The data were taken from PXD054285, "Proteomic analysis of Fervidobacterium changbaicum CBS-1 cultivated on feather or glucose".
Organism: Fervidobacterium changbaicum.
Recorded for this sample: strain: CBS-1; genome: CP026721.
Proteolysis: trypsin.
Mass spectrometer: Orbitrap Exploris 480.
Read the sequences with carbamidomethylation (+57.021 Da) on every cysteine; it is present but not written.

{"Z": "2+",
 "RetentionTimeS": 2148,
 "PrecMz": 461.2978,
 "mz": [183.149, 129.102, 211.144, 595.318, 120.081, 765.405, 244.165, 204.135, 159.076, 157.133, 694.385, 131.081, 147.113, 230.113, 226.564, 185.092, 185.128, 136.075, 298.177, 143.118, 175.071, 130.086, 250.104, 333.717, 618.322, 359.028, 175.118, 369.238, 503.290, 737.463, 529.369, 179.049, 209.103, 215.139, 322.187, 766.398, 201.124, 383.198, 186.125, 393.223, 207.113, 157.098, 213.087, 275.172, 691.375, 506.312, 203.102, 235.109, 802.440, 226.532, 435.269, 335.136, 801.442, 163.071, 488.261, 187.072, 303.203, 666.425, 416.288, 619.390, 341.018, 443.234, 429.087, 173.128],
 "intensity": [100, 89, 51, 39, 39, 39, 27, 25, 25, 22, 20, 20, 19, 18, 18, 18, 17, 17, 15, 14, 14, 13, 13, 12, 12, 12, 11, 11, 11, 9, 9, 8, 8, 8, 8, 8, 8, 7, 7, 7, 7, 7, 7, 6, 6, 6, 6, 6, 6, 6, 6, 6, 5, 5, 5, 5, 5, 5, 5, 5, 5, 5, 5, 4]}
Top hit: ALAHILVGK, probability 99%
Mods: none | Molecular formula: C43H76N12O10 | Calculated mass: 920.5807 Da | Explained intensity: 28% | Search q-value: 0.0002 | Measured neutral mass: 920.581 Da | Order not shown by the fragments: A1-L2
Ion assignments: 129.102 = y1-H2O, 130.086 = y1-NH3, 147.113 = y1, 157.133 = a2, 185.128 = b2, 186.125 = y2-H2O, 204.135 = y2, 303.203 = y3, 333.717 = y6²⁺, 369.238 = y7²⁺, 393.223 = b4, 416.288 = y4, 506.312 = b5, 529.369 = y5, 619.390 = b6, 666.425 = y6, 737.463 = y7